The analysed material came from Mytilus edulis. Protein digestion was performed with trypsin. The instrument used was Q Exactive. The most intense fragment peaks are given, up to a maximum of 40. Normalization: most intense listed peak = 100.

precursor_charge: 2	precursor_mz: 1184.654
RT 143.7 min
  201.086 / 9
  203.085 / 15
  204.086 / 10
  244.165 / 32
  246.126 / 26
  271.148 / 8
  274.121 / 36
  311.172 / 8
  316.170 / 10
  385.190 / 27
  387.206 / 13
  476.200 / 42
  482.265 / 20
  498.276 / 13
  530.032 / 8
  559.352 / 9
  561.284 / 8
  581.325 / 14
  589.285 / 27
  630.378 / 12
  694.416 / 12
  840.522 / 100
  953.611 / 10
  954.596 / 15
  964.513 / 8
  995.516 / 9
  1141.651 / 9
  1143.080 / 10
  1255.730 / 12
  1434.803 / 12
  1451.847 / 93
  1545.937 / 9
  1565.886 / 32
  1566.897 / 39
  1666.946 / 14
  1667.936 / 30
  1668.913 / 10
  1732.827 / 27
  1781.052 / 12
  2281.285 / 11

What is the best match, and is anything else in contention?
- AMIC[+57.0215]IITNPVNSTLPLAAEVLK, probability 0.99

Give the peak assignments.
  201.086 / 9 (internal-AE)
  203.085 / 15 (b2)
  204.086 / 10 (none)
  244.165 / 32 (none)
  246.126 / 26 (internal-IC[+57.0215]-CO)
  271.148 / 8 (none)
  274.121 / 36 (internal-IC[+57.0215])
  311.172 / 8 (internal-NPV)
  316.170 / 10 (b3)
  385.190 / 27 (none)
  387.206 / 13 (internal-IC[+57.0215]I)
  476.200 / 42 (b4)
  482.265 / 20 (internal-PLAAE)
  498.276 / 13 (none)
  530.032 / 8 (none)
  559.352 / 9 (y5)
  561.284 / 8 (none)
  581.325 / 14 (none)
  589.285 / 27 (b5)
  630.378 / 12 (y6)
  694.416 / 12 (none)
  840.522 / 100 (y8)
  953.611 / 10 (y9)
  954.596 / 15 (none)
  964.513 / 8 (none)
  995.516 / 9 (none)
  1141.651 / 9 (none)
  1143.080 / 10 (none)
  1255.730 / 12 (y12)
  1434.803 / 12 (y14-NH3)
  1451.847 / 93 (y14)
  1545.937 / 9 (none)
  1565.886 / 32 (y15)
  1566.897 / 39 (y15 iso1)
  1666.946 / 14 (y16)
  1667.936 / 30 (none)
  1668.913 / 10 (none)
  1732.827 / 27 (none)
  1781.052 / 12 (none)
  2281.285 / 11 (none)

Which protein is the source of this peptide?
Malate dehydrogenase, mitochondrial (MEDL_62807, A0A8S3V8Q7), residues 140 to 161.

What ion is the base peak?
m/z 840.522 is identified as y8, representing the last 8 residues (PLAAEVLK), charge 1+.